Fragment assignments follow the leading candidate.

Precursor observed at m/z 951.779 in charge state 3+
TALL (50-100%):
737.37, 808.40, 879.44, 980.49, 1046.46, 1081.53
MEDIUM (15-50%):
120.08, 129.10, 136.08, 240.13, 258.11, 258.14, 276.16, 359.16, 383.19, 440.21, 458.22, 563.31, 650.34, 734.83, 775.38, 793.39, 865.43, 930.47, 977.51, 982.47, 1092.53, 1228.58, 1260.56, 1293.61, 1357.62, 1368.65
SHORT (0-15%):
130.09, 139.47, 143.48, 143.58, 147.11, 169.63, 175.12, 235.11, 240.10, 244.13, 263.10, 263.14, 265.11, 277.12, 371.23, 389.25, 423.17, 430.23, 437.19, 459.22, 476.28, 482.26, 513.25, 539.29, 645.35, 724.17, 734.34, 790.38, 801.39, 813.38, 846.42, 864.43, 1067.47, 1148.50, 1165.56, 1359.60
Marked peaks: {"y1": 147.11, "y2": 276.16, "y3": 389.25, "y4": 476.28, "y5": 563.31, "y6": 650.34, "y7": 737.37, "y8": 808.40, "y9": 879.44, "y10": 980.49, "y11": 1081.53, "y12": 1228.58, "y13": 1357.62, "b2": 258.14, "b3": 371.23, "b6": 793.39, "b7": 864.43, "b8": 977.51, "b9": 1092.53, "b11": 1368.65, "b13 2+": 813.38, "y1-H2O": 129.10, "y1-NH3": 130.09, "y13-CH4SO": 1293.61, "y14-H2O 2+": 734.34, "y14-NH3 2+": 734.83, "b2-H2O": 240.13, "b4-H2O": 513.25, "b6-H2O": 775.38, "b7-H2O": 846.42, "DF-CO internal": 235.11, "EQ-H2O internal": 240.10, "TAA internal": 244.13, "EQ internal": 258.11, "DF internal": 263.10, "YV internal": 263.14, "FE internal": 277.12, "C[+57.0215]YV internal": 423.17, "LC[+57.0215]Y internal": 437.19, "imm(F)": 120.08, "imm(Y)": 136.08}
Sequence: EKLC[+57.0215]YVALDFEQEM[+15.9949]TTAASSSSLEK (near certain)
PTMs: carbamidomethylation on C4 and oxidation on M14
Chemical formula: C121H193N29O46S2
Monoisotopic mass: 2852.3096 Da
Intensity explained: 70%
Bond coverage: 20 of 24
Residues whose order the peaks leave open: E1-K2, C4-V6, F10-E11

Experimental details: Digestion protease: trypsin. Instrument used: Q Exactive HF.